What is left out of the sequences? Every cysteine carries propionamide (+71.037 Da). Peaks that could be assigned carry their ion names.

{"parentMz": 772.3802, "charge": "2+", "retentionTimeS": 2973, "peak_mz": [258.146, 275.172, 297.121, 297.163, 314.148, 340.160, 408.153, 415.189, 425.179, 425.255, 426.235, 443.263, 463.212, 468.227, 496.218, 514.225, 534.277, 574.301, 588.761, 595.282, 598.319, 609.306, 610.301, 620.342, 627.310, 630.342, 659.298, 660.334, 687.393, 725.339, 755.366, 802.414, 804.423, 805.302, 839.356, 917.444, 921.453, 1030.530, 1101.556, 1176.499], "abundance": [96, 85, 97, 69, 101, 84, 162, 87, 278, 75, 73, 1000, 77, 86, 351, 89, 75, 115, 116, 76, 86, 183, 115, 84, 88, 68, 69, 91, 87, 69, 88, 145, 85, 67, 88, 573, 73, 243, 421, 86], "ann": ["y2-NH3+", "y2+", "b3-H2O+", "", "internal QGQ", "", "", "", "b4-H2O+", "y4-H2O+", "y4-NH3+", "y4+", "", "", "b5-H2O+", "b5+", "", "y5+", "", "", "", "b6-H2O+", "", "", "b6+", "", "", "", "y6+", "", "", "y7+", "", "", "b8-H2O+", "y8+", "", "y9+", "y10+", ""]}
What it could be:
1. EQGQAIDDLMPAQK (prob. 99%)
Modified residues: none; Formula: C64H106N18O24S; Precursor mass error: +7.1 ppm; Explained intensity: 70%; Backbone bonds with an ion: 8 of 13; Protein's organism: Homo sapiens; Cleavage: one end was not made by the enzyme; Order not fixed by the main ion series: E1-Q4, P11-A12, Q13-K14

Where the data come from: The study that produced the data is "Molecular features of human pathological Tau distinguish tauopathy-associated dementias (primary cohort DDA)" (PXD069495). Species: Homo sapiens. Recorded for this sample: material: cerebral cortex; clinical group: chronic traumatic encephalopathy; extract: sarkosyl-insoluble fraction. The proteins had been digested by trypsin. Tandem mass spectra were obtained on timsTOF Pro.